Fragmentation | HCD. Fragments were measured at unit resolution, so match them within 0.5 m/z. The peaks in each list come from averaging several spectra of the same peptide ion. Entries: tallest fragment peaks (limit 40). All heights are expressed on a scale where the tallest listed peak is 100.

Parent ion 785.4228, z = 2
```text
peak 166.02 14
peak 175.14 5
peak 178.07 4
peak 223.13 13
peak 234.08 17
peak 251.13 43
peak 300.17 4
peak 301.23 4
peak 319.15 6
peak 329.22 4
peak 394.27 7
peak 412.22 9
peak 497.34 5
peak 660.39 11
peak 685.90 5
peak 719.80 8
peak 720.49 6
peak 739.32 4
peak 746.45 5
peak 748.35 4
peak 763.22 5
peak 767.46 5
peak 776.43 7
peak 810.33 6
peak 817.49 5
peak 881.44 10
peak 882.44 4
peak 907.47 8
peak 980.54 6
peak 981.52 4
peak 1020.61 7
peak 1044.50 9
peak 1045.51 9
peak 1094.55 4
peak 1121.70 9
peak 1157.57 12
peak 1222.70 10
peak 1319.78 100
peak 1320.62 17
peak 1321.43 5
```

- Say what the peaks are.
  175.14 is y1, 223.13 is a2, 251.13 is b2, 319.15 is y3, 660.39 is y12²⁺, 776.43 is precursor-H2O²⁺, 907.47 is y8, 1020.61 is y9, 1121.70 is y10, 1222.70 is y11, 1319.78 is y12, 1320.62 is y12 iso1

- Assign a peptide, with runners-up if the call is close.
  LHPTTIVNFVEGSR
Confidence: high, 99%
Next best: none found

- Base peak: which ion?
  m/z 1319.78 is due to y12, that is, the last 12 residues (PTTIVNFVEGSR), charge 1+.

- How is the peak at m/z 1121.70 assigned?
  The signal at m/z 1121.70 corresponds to y10, namely the last 10 residues (TIVNFVEGSR), charge 1+.

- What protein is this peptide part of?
  1-acylglycerol-3-phosphate O-acyltransferase YihG (yihG, P32129), residues 180 to 193.